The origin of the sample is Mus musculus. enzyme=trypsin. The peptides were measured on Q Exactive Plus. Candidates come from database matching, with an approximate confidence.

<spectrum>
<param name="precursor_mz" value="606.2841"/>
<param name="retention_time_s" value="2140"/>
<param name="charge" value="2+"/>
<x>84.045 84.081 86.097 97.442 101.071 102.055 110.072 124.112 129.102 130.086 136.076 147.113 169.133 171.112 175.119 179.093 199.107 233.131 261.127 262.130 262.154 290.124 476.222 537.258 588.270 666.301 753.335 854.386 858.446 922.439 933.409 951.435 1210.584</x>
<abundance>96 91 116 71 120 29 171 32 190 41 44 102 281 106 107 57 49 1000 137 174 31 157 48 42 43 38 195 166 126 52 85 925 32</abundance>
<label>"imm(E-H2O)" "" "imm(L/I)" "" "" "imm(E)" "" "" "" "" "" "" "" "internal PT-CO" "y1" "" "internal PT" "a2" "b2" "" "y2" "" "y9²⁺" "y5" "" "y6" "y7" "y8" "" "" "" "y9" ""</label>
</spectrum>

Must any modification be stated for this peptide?
Yes. What should be reported: oxidation on M1.

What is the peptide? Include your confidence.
{"M[+15.9949]LPTSESSTSR": 0.99}